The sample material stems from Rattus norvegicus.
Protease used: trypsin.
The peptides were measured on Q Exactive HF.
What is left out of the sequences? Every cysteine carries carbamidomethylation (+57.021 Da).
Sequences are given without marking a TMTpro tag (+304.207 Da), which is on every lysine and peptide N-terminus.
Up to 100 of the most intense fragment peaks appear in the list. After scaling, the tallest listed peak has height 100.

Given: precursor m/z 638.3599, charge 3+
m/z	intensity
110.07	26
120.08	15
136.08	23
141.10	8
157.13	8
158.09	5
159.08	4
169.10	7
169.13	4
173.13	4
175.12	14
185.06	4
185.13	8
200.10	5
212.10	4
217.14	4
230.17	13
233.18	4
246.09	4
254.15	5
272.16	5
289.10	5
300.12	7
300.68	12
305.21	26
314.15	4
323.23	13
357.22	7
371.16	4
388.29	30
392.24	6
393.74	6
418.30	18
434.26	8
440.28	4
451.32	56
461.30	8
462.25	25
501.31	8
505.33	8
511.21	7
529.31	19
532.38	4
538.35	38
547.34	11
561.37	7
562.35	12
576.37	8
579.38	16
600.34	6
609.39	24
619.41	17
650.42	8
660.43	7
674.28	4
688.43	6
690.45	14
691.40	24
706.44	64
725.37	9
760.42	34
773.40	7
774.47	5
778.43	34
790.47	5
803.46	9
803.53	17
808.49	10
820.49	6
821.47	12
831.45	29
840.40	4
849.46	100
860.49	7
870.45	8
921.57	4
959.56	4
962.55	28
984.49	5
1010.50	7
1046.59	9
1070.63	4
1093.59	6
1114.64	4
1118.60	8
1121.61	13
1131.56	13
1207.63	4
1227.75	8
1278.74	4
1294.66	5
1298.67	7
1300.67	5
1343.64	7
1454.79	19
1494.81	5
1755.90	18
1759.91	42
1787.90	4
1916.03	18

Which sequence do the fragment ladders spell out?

Converting the precursor at m/z 638.3599 (3+) to neutral mass gives 1912.058 Da.

Stepping through the y ions from the C-terminus, beginning from water plus a proton (19.018):
y1 451.32: +432.30 = K(+304.21)
y2 538.35: +87.03 = S
y3 609.39: +71.04 = A
y4 706.44: +97.05 = P
y5 820.49: +114.05 = N
Intact peptide (MH+) less the final y ion: 1092.58 = a gap (residues unknown)

b series, read from the N-terminus, beginning at a proton (1.007):
b1 418.30: +417.29 = L/I with the terminal +304.21
b2 505.33: +87.03 = S
b3 576.37: +71.04 = A
b4 691.40: +115.03 = D
b5 778.43: +87.03 = S
b6 849.46: +71.03 = A
b7 962.55: +113.09 = L/I
b8 1093.59: +131.04 = M
b9 1207.63: +114.04 = N

The matched peptide is ISADSAIMNPASK, calculated mass 1912.058 Da. The ladders do not distinguish L from I.

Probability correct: 99%
Fragment assignments: 141.10 (internal-PA-CO), 157.13 (internal-AI-CO), 159.08 (internal-SA), 169.10 (internal-PA), 185.13 (internal-AI), 212.10 (internal-NP), 246.09 (internal-MN), 254.15 (internal-SAI-H2O), 272.16 (internal-SAI), 305.21 (intact tag), 418.30 (b(1)), 451.32 (y(1)), 505.33 (b(2)), 538.35 (y(2)), 576.37 (b(3)), 609.39 (y(3)), 688.43 (y(4)-H2O), 691.40 (b(4)), 706.44 (y(4)), 760.42 (b(5)-H2O), 778.43 (b(5)), 803.46 (y(5)-NH3), 820.49 (y(5)), 821.47 (a(6)), 831.45 (b(6)-H2O), 849.46 (b(6)), 962.55 (b(7)), 1093.59 (b(8)), 1207.63 (b(9))